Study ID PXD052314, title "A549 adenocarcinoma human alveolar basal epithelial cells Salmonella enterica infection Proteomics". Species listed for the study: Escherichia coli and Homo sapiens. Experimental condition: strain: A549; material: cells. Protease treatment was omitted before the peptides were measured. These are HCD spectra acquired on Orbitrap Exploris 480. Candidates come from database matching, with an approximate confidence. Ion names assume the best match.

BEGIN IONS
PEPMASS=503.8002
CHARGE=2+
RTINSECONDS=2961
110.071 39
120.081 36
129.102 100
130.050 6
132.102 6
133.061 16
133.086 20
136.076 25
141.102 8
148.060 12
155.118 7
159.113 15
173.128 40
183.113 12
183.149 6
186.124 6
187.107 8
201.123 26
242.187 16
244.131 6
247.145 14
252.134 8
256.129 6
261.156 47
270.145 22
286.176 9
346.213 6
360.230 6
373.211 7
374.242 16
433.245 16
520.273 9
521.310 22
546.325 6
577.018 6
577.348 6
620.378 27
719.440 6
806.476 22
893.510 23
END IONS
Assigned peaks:
mz,ion
120.081,imm F
133.061,y1
159.113,internal SV-CO
173.128,a2
183.113,b2-H2O
187.107,internal SV
201.123,b2
242.187,internal IK
244.131,y2-NH3
247.145,internal VF
261.156,y2
270.145,b3-H2O
286.176,internal SVV
346.213,internal VVF
360.230,y6++
373.211,internal SSVV
374.242,y3
433.245,internal SVVF
521.310,y4
620.378,y5
719.440,y6
806.476,y7
893.510,y8
Possible peptides:
1) LSSVVFIKN: 99%
Modified residues: none; Molecular formula: C47H79N11O13; Calculated mass: 1005.5859 Da; Mass error: -0.0 ppm; Bonds covered: 8 of 8; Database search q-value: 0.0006; From protein: Eukaryotic translation elongation factor 1 epsilon-1 (EEF1E1, O43324); Protein positions: 159-167; Taxon: Homo sapiens; Precursor neutral mass: 1005.586 Da; Order taken from the database: none